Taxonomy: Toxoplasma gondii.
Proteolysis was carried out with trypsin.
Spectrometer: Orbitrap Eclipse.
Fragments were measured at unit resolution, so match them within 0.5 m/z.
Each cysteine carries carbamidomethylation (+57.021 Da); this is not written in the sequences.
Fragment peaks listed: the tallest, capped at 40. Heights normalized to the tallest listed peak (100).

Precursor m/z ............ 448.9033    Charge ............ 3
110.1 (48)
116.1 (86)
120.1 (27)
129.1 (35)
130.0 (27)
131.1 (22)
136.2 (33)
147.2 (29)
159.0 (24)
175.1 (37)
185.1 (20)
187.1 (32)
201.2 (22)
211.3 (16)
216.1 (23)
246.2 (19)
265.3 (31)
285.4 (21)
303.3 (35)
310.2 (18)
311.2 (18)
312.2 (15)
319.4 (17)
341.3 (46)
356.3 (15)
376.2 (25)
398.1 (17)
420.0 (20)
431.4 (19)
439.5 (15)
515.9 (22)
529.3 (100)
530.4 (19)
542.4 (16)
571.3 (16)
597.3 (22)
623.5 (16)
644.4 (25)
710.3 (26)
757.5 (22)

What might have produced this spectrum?
VSQCLLDPEKR, very high

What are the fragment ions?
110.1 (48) n/a
116.1 (86) n/a
120.1 (27) n/a
129.1 (35) n/a
130.0 (27) n/a
131.1 (22) n/a
136.2 (33) n/a
147.2 (29) n/a
159.0 (24) n/a
175.1 (37) y1
185.1 (20) n/a
187.1 (32) b2
201.2 (22) n/a
211.3 (16) n/a
216.1 (23) n/a
246.2 (19) n/a
265.3 (31) y4^2
285.4 (21) n/a
303.3 (35) y2
310.2 (18) n/a
311.2 (18) n/a
312.2 (15) n/a
319.4 (17) n/a
341.3 (46) n/a
356.3 (15) n/a
376.2 (25) n/a
398.1 (17) n/a
420.0 (20) n/a
431.4 (19) n/a
439.5 (15) n/a
515.9 (22) y8^2
529.3 (100) y4
530.4 (19) y4 isotope
542.4 (16) n/a
571.3 (16) n/a
597.3 (22) n/a
623.5 (16) y10^2
644.4 (25) y5
710.3 (26) n/a
757.5 (22) y6